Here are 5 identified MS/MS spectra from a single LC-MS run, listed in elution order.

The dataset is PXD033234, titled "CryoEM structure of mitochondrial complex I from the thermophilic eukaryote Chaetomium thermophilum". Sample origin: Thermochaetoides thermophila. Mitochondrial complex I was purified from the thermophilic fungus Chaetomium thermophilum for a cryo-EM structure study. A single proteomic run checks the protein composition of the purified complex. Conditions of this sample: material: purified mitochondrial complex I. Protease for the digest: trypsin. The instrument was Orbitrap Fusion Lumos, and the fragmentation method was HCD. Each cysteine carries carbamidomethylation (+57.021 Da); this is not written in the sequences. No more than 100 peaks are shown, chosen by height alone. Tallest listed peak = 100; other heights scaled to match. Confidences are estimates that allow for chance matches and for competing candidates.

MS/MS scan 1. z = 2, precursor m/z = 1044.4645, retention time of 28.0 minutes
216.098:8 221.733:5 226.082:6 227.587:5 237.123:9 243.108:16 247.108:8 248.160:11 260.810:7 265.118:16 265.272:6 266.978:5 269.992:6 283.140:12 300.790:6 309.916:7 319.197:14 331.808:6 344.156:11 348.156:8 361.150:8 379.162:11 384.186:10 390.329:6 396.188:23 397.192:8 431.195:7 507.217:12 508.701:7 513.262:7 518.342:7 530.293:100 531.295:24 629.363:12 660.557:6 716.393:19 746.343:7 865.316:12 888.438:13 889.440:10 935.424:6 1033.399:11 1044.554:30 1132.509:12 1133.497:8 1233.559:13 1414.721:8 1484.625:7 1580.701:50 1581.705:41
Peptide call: YTNQPSYTEDGDSVPNATK with an M+1 precursor
Estimated probability: 99%
Formula: C88H131N23O36; Theoretical neutral mass: 2085.9127 Da; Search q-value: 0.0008; Protein match: Hydrolase-like protein (CTHT_0025170, G0S5R2); Protein's organism: Chaetomium thermophilum
Assignments: 248.160: y2, 319.197: y3, 530.293: y5, 629.363: y6, 716.393: y7, 888.438: y9, 1132.509: y11, 1233.559: y12, 1580.701: y15, 265.118: b2, 379.162: b3, 507.217: b4, 513.262: y5-NH3, 247.108: b2-H2O, 361.150: b3-H2O, 237.123: a2, 216.098: internal-TN, 243.108: internal-NQ, 283.140: internal-PNA, 344.156: internal-TNQ, 348.156: internal-PSY, 384.186: internal-PNAT, 531.295: y5 M+1, 889.440: y9 M+1, 1581.705: y15 M+1

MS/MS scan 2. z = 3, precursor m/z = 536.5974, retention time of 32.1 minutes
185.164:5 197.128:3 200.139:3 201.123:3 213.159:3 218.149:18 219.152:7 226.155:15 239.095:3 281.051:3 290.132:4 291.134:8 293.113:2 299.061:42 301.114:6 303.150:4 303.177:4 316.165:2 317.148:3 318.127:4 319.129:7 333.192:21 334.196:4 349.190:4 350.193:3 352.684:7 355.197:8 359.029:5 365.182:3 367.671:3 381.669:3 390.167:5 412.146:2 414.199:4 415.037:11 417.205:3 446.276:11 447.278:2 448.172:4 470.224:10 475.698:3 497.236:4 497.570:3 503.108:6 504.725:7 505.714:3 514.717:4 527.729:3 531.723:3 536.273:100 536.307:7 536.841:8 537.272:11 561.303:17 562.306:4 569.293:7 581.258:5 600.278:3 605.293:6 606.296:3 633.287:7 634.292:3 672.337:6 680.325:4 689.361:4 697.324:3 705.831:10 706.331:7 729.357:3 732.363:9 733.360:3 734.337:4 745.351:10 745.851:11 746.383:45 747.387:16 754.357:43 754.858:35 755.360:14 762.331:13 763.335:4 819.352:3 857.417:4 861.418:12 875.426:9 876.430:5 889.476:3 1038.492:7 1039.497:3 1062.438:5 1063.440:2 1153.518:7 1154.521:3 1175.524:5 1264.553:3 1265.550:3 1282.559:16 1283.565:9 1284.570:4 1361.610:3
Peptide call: VPKEDYEGQDLWK with an M+1 precursor
Estimated probability: 99%
Formula: C73H107N17O24; Theoretical neutral mass: 1605.7675 Da; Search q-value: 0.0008; Protein match: Putative mitochondrion protein (CTHT_0058180, G0SCR7); Protein's organism: Chaetomium thermophilum
Assignments: 333.192: y2, 446.276: y3, 561.303: y4, 689.361: y5, 746.383: y6, 875.426: y7, 1038.492: y8, 1153.518: y9, 1282.559: y10, 705.831: y11^2, 754.357: y12^2, 197.128: b2, 569.293: b5, 732.363: b6, 581.258: b10^2, 316.165: y2-NH3, 672.337: y5-NH3, 729.357: y6-NH3, 365.182: y6-NH3^2, 857.417: y7-H2O, 1264.553: y10-H2O, 745.351: y12-H2O^2, 226.155: internal-PK, 293.113: internal-YE, 301.114: internal-GQD, 355.197: internal-PKE, 414.199: internal-GQDL, 470.224: internal-PKED, 633.287: internal-PKEDY, 762.331: internal-PKEDYE, 334.196: y2 M+1, 447.278: y3 M+1, 562.306: y4 M+1, 634.292: internal-PKEDY M+1, 706.331: y11^2 M+1, 733.360: b6 M+1, 745.851: y12-H2O^2 M+1, 747.387: y6 M+1, 754.858: y12^2 M+1, 755.360: y12^2 M+2, 763.335: internal-PKEDYE M+1, 876.430: y7 M+1, 1039.497: y8 M+1, 1154.521: y9 M+1, 1265.550: y10-H2O M+1, 1283.565: y10 M+1, 1284.570: y10 M+2

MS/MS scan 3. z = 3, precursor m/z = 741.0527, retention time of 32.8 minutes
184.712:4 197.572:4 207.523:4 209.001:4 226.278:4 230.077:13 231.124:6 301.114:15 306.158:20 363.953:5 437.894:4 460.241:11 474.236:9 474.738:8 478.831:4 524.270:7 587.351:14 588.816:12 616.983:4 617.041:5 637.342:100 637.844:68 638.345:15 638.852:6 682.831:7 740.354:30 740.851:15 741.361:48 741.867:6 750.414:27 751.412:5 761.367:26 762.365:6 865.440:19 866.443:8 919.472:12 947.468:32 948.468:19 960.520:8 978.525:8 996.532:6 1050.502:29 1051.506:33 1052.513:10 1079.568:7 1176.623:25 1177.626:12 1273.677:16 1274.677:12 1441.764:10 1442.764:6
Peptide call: NDAVNKHPAPPTIDYPLTTR with an M+1 precursor
Estimated probability: 99%
Formula: C98H154N28O31; Theoretical neutral mass: 2219.1335 Da; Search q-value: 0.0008; Protein match: Uncharacterized protein (CTHT_0013550, G0S1G8); Protein's organism: Chaetomium thermophilum
Assignments: 587.351: y5, 750.414: y6, 865.440: y7, 978.525: y8, 1079.568: y9, 1176.623: y10, 588.816: y10^2, 1273.677: y11, 637.342: y11^2, 1441.764: y13, 960.520: y17^2, 230.077: b2, 301.114: b3, 947.468: b9, 474.236: b9^2, 761.367: b7-H2O, 919.472: a9, 306.158: internal-HPA, 524.270: internal-PPTID, 474.738: b9^2 M+1, 637.844: y11^2 M+1, 638.345: y11^2 M+2, 638.852: y11^2 M+3, 751.412: y6 M+1, 762.365: b7-H2O M+1, 866.443: y7 M+1, 948.468: b9 M+1, 1177.626: y10 M+1, 1274.677: y11 M+1, 1442.764: y13 M+1

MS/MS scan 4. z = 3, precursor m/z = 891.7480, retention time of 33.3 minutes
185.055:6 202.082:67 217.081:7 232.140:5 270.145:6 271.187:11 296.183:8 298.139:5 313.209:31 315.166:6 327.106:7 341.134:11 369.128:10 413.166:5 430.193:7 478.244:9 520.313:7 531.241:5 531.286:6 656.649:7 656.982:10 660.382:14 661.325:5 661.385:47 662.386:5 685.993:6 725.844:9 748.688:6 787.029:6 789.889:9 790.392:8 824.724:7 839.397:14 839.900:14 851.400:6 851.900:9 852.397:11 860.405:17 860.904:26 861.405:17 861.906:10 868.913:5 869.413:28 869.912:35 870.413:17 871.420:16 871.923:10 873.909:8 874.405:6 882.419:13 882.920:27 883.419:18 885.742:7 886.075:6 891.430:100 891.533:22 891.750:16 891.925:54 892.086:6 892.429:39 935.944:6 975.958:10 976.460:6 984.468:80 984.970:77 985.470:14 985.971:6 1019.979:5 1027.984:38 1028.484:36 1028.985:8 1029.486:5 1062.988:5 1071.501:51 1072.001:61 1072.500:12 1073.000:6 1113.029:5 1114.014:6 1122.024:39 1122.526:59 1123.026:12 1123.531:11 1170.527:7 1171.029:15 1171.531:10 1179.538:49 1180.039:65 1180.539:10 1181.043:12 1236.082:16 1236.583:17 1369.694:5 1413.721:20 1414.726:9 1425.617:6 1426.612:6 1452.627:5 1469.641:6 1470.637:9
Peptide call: SNLDTSSPEYKENERLMAETMAR with an M+1 precursor
Estimated probability: 99%
Formula: C109H178N32O42S2; Theoretical neutral mass: 2671.2218 Da; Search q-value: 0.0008; Protein match: methylcrotonoyl-CoA carboxylase (CTHT_0013320, G0S1E6); Protein's organism: Chaetomium thermophilum
Assignments: 478.244: y4, 661.325: y11^2, 725.844: y12^2, 789.889: y13^2, 935.944: y15^2, 984.468: y16^2, 1027.984: y17^2, 1071.501: y18^2, 1122.024: y19^2, 1179.538: y20^2, 1236.082: y21^2, 202.082: b2, 315.166: b3, 430.193: b4, 531.241: b5, 975.958: y16-NH3^2, 1113.029: y19-H2O^2, 1170.527: y20-H2O^2, 1171.029: y20-NH3^2, 185.055: b2-NH3, 298.139: b3-NH3, 413.166: b4-NH3, 885.742: p-NH3^3, 217.081: internal-DT, 790.392: y13^2 M+1, 886.075: p-NH3^3 M+1, 976.460: y16-NH3^2 M+1, 984.970: y16^2 M+1, 985.470: y16^2 M+2, 985.971: y16^2 M+3, 1028.484: y17^2 M+1, 1028.985: y17^2 M+2, 1029.486: y17^2 M+3, 1072.001: y18^2 M+1, 1072.500: y18^2 M+2, 1073.000: y18^2 M+3, 1122.526: y19^2 M+1, 1123.026: y19^2 M+2, 1123.531: y19^2 M+3, 1171.531: y20-NH3^2 M+1, 1180.039: y20^2 M+1, 1180.539: y20^2 M+2, 1181.043: y20^2 M+3, 1236.583: y21^2 M+1

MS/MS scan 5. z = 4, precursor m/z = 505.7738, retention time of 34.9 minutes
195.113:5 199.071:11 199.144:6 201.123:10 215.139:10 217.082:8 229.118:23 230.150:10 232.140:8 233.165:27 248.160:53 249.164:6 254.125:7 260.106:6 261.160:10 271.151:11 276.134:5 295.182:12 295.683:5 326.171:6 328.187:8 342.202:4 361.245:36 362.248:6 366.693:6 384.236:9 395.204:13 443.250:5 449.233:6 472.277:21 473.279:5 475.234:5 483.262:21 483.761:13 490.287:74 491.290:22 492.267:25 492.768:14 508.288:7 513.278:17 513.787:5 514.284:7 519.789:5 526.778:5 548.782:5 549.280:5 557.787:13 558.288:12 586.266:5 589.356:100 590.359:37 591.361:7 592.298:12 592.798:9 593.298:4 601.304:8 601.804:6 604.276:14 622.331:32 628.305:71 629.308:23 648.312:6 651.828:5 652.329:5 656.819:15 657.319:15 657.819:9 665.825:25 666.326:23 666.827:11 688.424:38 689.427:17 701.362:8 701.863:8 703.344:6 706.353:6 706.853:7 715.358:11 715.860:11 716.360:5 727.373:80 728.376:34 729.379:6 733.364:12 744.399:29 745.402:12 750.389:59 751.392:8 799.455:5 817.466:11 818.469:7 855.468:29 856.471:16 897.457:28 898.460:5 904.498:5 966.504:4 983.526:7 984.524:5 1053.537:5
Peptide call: NRIEDVKQMSEVVEITK with an M+2 precursor
Estimated probability: 99%
Formula: C85H148N24O30S; Theoretical neutral mass: 2017.0514 Da; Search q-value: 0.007; Protein match: ATP synthase subunit 4 (CTHT_0003360, G0RZL3); Protein's organism: Chaetomium thermophilum
Assignments: 248.160: y2, 361.245: y3, 490.287: y4, 589.356: y5, 295.182: y5^2, 688.424: y6, 817.466: y7, 904.498: y8, 271.151: b2, 384.236: b3, 513.278: b4, 628.305: b5, 727.373: b6, 855.468: b7, 983.526: b8, 492.267: b8^2, 557.787: b9^2, 601.304: b10^2, 665.825: b11^2, 715.358: b12^2, 230.150: y2-H2O, 472.277: y4-H2O, 799.455: y7-H2O, 744.399: y13-H2O^2, 254.125: b2-NH3, 966.504: b8-NH3, 483.262: b8-H2O^2, 548.782: b9-H2O^2, 549.280: b9-NH3^2, 592.298: b10-H2O^2, 656.819: b11-H2O^2, 706.353: b12-H2O^2, 199.071: internal-SE-H2O, 199.144: internal-VV, 201.123: internal-EV-CO, 215.139: internal-IT, 217.082: internal-SE, 229.118: internal-EV, 260.106: internal-QM, 328.187: internal-EVV, 342.202: internal-VEI, 443.250: internal-VEIT, 475.234: internal-KQMS, 249.164: y2 M+1, 295.683: y5^2 M+1, 362.248: y3 M+1, 473.279: y4-H2O M+1, 483.761: b8-H2O^2 M+1, 491.290: y4 M+1, 492.768: b8^2 M+1, 514.284: b4 M+1, 558.288: b9^2 M+1, 590.359: y5 M+1, 591.361: y5 M+2, 592.798: b10-H2O^2 M+1, 593.298: b10-H2O^2 M+2, 601.804: b10^2 M+1, 629.308: b5 M+1, 657.319: b11-H2O^2 M+1, 657.819: b11-H2O^2 M+2, 666.326: b11^2 M+1, 666.827: b11^2 M+2, 689.427: y6 M+1, 706.853: b12-H2O^2 M+1, 715.860: b12^2 M+1, 716.360: b12^2 M+2, 728.376: b6 M+1, 729.379: b6 M+2, 818.469: y7 M+1, 856.471: b7 M+1, 984.524: b8 M+1